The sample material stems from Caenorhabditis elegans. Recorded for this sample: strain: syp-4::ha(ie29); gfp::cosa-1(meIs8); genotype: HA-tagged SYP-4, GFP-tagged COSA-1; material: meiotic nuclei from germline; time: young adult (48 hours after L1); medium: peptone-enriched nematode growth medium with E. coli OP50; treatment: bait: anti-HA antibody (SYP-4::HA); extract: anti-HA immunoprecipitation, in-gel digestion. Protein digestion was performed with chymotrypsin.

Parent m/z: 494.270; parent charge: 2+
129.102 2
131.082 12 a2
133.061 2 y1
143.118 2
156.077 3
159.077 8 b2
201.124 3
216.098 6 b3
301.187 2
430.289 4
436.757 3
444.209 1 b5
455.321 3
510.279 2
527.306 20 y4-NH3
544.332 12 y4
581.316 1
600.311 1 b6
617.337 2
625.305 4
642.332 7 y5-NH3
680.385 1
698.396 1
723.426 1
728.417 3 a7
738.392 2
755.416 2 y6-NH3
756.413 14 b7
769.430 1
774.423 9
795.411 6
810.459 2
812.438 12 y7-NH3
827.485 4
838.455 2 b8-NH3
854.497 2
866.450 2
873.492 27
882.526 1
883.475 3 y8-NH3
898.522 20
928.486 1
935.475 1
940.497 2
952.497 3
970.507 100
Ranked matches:
* SAGIDRRVN, confident
Molecular formula: C39H70N16O14
Theoretical neutral mass: 986.5257 Da
Intensity explained: 32%
Backbone bonds with an ion: 6 of 8
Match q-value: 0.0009
Organism: Caenorhabditis elegans
Termini: one end was not made by the enzyme